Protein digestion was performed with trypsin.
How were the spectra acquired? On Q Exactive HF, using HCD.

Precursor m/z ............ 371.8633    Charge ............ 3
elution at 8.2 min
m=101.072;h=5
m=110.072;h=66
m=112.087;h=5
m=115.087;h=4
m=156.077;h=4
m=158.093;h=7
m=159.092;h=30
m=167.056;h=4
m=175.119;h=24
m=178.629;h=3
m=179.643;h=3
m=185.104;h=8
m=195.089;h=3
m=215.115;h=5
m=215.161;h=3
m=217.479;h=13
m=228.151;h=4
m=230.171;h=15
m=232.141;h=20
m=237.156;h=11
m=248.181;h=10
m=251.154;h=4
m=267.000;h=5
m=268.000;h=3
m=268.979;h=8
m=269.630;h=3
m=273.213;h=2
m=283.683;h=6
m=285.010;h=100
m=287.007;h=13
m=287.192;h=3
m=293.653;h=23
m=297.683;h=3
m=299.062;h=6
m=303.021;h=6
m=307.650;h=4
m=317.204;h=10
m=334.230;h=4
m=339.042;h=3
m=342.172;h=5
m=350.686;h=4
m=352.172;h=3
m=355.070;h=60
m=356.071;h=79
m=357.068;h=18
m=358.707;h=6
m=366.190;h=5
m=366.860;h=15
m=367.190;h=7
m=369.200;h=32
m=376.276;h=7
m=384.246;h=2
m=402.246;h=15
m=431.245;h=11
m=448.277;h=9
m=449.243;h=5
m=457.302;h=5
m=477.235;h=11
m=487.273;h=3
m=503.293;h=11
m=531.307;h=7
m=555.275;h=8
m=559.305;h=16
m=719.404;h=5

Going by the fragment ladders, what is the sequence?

The precursor's neutral mass is 1112.568 Da, given m/z 371.8633 and charge 3+.

Here is the y series, read from the C-terminus and starting from water plus a proton (19.018):
y1 175.119: +156.101 = R
y2 232.141: +57.022 = G
y3 369.200: +137.059 = H
y4 555.275: +186.075 = W
Delta (MH+ - last y): 558.30 = an open gap

b fragments, read from the N-terminus, starting with one proton (1.007):
b1 317.204: +316.197 = S with the terminal +229.16
b2 431.245: +114.041 = N
b3 559.305: +128.060 = Q

Peptide matched to the spectrum: [+229.1629]-SNQWHGR, computed mass 1112.568 Da.

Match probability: 99%
What each peak is: y(1) (175.119), y(2) (232.141), y(3) (369.200), y(3)^2 (185.104), y(4) (555.275), y(5)^2 (342.172), b(1) (317.204), b(2) (431.245), b(3) (559.305), y(1)-NH3 (158.093), y(2)-NH3 (215.115), y(3)-NH3 (352.172), y(4)-NH3^2 (269.630), a(3) (531.307), parent-NH3^3 (366.190), immonium Q (101.072), immonium H (110.072), immonium R-NH3 (112.087), immonium W (159.092), tag ion (230.171)